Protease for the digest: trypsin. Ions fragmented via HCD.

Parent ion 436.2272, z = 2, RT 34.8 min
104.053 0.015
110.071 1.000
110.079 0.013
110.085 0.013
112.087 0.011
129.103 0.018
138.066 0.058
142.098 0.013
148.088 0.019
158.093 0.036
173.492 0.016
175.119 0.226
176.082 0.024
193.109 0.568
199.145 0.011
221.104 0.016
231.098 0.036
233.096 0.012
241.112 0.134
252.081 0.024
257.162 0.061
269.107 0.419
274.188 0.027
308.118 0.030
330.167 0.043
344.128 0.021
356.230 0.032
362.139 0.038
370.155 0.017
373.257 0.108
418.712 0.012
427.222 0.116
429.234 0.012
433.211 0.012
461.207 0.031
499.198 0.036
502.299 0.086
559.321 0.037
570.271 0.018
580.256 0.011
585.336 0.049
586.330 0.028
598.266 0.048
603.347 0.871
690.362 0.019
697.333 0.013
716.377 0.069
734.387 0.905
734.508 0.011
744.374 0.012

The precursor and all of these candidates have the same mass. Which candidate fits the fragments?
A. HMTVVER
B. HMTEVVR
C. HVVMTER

Option B. The matched b and y ions number 7 for A, 11 for B and 3 for C.

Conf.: almost certain
Marked peaks:
y1: 175.119
y2: 274.188
y3: 373.257
y4: 502.299
y5: 603.347
y6: 734.387
b2: 269.107
b3: 370.155
b4: 499.198
b5: 598.266
b6: 697.333
y1-NH3: 158.093
y2-NH3: 257.162
y3-NH3: 356.230
y5-H2O: 585.336
y6-H2O: 716.377
b5-H2O: 580.256
a2: 241.112
a5: 570.271
precursor-H2O²⁺: 427.222
internal-VV: 199.145
internal-TE: 231.098
internal-MT: 233.096
internal-TEV: 330.167
internal-MTE-H2O: 344.128
internal-MTE: 362.139
internal-TEVV: 429.234
internal-MTEV: 461.207
imm. M: 104.053
imm. H: 110.071
imm. R-NH3: 112.087